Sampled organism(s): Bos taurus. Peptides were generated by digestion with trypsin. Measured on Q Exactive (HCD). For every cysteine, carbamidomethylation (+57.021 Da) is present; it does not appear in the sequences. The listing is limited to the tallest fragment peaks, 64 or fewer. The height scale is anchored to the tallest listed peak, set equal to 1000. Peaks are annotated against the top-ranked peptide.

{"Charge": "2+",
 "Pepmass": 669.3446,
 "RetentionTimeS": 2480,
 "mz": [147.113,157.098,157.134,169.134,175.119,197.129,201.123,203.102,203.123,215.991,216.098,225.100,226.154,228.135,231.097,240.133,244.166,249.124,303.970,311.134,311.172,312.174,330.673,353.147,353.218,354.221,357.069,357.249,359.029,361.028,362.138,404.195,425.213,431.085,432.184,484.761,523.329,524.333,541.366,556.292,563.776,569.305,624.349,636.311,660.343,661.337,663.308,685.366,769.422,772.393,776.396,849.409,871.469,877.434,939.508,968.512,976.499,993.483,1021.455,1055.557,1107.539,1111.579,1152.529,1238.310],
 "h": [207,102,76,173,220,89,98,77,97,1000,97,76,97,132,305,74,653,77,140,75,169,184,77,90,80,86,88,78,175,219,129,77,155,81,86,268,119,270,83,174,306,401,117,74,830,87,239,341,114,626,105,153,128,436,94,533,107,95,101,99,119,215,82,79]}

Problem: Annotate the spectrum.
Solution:
y1 175.119
b4-NH3 353.147
y9(2+) 484.761
b7-NH3 636.311
prec-H2O(2+) 660.343
y6 685.366
y7 772.393
y8 871.469
y9 968.512
y10 1055.557

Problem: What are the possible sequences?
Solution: {"QGPSPVSPNALDR": "almost certain"}
Probably mixed in: TEMVTISDASQR (2+), giving b2 231.097, b3 362.138, y6 663.308, y7 776.396, y8 877.434